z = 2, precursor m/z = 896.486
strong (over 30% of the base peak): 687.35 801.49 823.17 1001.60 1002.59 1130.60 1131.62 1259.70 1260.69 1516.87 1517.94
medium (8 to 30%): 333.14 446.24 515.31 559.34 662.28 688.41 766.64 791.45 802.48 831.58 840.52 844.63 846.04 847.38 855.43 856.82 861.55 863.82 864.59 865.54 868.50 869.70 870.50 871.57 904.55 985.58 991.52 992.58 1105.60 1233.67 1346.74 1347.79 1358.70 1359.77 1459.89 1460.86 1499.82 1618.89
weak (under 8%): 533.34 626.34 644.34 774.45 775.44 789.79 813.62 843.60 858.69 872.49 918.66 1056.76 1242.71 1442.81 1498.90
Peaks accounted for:
y4	446.24
y5	559.34
y6	687.35
y7	801.49
y9	1001.60
y10	1130.60
y11	1259.70
y12	1358.70
y14	1516.87
y15²⁺	823.17
b5	533.34
b6	662.28
b7	791.45
b8	904.55
b9	991.52
b10	1105.60
b11	1233.67
b12	1346.74
y8-H2O	870.50
y11-NH3	1242.71
y14-H2O	1498.90
y14-NH3	1499.82
b5-H2O	515.31
b6-H2O	644.34
b7-NH3	774.45
y3 or b3	333.14
y13 or b13	1459.89
y6 isotope	688.41
y7 isotope	802.48
y8-H2O isotope	871.57
b9 isotope	992.58
y9 isotope	1002.59
y10 isotope	1131.62
y11 isotope	1260.69
b12 isotope	1347.79
y12 isotope	1359.77
y14 isotope	1517.94
Top candidate: FKGTVEELSNQILSAR (confidence 0.99)
Modified residues: none
Elemental formula: C78H130N22O26
Theoretical neutral mass: 1790.9527 Da
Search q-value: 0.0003

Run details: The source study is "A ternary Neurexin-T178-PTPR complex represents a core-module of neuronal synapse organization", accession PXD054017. The study covers Mus musculus and Rattus norvegicus. Recorded for this sample: material: brain membrane fraction; treatment: affinity purification with anti-TAFA1; method: Orbitrap Elite, CID top10. Proteins were subjected to digestion with trypsin. Which fragmentation method? CID. Fragment m/z values are accurate only to about 0.5.